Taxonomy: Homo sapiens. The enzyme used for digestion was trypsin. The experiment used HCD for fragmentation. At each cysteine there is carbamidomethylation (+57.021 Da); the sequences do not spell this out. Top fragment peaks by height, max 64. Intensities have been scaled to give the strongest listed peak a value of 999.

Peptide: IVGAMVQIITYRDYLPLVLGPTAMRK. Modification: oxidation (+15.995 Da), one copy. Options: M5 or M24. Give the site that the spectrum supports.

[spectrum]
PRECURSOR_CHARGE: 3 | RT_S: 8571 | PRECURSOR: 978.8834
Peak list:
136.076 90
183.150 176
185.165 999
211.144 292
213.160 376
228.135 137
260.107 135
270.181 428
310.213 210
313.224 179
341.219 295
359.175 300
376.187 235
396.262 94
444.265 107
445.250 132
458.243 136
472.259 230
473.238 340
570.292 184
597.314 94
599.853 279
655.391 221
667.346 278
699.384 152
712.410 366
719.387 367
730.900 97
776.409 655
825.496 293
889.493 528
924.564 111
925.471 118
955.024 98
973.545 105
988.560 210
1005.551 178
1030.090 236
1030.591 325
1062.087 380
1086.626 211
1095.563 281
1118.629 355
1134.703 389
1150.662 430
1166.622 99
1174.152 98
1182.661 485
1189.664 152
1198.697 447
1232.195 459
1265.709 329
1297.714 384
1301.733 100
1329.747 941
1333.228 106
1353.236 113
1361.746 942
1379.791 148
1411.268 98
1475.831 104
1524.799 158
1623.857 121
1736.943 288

A fit to y7 at 776.409, y8 at 889.493 and y20(2+) at 1182.661 is obtained with M24 and not with M5. The modification is assigned to M24: IVGAMVQIITYRDYLPLVLGPTAM[+15.9949]RK.

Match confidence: very strong, 99%
Annotation:
a2: 185.165
y24(2+): 1361.746
y24-CH4SO(2+): 1329.747
y7: 776.409
y8: 889.493
y20(2+): 1182.661
y21(2+): 1232.195
y11: 1198.697
y20-CH4SO(2+): 1150.662
b3: 270.181
y11-CH4SO: 1134.703
y22(2+): 1297.714
y18(2+): 1062.087
b2: 213.160
y6: 719.387
y7-CH4SO: 712.410
y19(2+): 1118.629
y22-CH4SO(2+): 1265.709
y18-CH4SO(2+) iso1: 1030.591
internal MVQ: 359.175
b4: 341.219
y8-CH4SO: 825.496
internal LP: 211.144
b15: 1736.943
y11(2+): 599.853
y18-CH4SO(2+): 1030.090
b5: 472.259
y6-CH4SO: 655.391
y19-CH4SO(2+): 1086.626
y9: 988.560
internal PLV: 310.213
a4: 313.224
y17(2+): 1005.551
internal LP-CO: 183.150
b7: 699.384
b11: 1189.664
internal VQ: 228.135
internal GAM: 260.107
y8(2+): 445.250
b14: 1623.857
y24-NH3(2+): 1353.236
y9-CH4SO: 924.564
a5: 444.265
y23(2+): 1333.228
y17-CH4SO(2+): 973.545
y20-NH3(2+): 1174.152
y16(2+): 955.024
y25(2+): 1411.268
b13(2+): 730.900
Imm-Y: 136.076